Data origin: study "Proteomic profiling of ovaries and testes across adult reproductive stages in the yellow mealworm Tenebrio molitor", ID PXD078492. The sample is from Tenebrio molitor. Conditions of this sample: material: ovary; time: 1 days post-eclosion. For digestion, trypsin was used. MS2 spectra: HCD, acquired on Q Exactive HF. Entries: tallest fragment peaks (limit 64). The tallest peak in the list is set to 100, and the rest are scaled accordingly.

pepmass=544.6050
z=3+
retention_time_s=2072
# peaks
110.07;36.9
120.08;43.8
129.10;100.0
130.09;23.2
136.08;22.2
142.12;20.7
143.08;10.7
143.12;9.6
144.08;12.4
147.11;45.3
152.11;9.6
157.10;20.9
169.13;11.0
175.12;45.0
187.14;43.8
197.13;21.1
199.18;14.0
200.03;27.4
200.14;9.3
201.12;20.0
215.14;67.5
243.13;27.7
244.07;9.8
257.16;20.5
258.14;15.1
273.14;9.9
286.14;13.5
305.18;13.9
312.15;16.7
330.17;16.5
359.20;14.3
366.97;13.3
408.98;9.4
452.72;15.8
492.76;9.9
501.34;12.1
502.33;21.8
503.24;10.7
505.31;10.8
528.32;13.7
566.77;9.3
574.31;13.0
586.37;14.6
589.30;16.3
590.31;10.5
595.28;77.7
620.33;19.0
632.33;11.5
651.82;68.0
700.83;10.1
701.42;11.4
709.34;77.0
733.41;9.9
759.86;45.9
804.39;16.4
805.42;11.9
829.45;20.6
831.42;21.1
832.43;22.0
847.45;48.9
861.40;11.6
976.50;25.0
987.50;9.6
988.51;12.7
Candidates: {"LTDIGVENTDENRR": "high"}
PTMs: none
Molecular formula: C65H110N22O27
Error: +1.3 ppm
Share of listed intensity explained: 36%
Measured neutral mass: 1630.793 Da
Order not fixed by the main ion series: V6-E7, N8-D10, E11-R13
Assignments: y(1) at 175.12 | a(2) at 187.14 | b(2)-H2O at 197.13 | b(2) at 215.14 | DIG internal at 286.14 | b(3)-H2O at 312.15 | b(3) at 330.17 | y(7)++ at 452.72 | y(9)++ at 566.77 | y(4) at 574.31 | y(10)++ at 595.28 | y(11)++ at 651.82 | y(12)-NH3++ at 700.83 | y(12)++ at 709.34 | y(13)++ at 759.86